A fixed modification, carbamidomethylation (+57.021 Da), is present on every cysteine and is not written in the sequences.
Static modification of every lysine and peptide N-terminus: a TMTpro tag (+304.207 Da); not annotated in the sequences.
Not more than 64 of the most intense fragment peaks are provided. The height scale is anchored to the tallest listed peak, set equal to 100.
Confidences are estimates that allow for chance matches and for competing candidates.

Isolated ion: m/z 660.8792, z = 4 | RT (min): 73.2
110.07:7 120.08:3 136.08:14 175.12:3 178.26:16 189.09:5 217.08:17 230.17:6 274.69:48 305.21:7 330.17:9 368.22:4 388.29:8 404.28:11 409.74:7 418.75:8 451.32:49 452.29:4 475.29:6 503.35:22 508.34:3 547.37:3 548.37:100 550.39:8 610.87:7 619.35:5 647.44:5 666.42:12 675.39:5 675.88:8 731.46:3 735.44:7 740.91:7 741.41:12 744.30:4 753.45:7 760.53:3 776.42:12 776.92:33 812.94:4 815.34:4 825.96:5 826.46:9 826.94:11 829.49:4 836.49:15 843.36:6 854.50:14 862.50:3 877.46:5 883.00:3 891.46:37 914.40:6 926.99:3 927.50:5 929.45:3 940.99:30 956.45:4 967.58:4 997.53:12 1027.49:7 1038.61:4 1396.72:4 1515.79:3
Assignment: VVYSTLAGEQYHEVLVPK (99%)
Modifications: only the fixed ones; Chemical formula: C110[13C]14H196N24[15N]4O34; Theoretical neutral mass: 2639.4820 Da; Precursor mass error: +2.2 ppm; Intensity explained: 61%; From protein: Tenascin-R (Tnr, Q8BYI9); Protein's organism: Mus musculus
Fragment annotation: y2 548.37, y1 451.32, y2++ 274.69, b13++ 891.46, b14++ 940.99, b2 503.35, b5-H2O 836.49, b5 854.50, immonium Y 136.08, b15++ 997.53, b3 666.42, b1 404.28, b12++ 826.94, whole tag 305.21, b4-H2O 735.44, immonium H 110.07, b4 753.45, int(ST) 189.09, y3 647.44, b6 967.58, b7 1038.61, y4 760.53, b11 1515.79

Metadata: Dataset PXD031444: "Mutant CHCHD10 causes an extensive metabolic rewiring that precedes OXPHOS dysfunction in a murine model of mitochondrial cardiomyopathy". Organism(s): Mus musculus. Sample details: material: heart. The protease here was trypsin. Data were collected with HCD fragmentation on Orbitrap Fusion Lumos.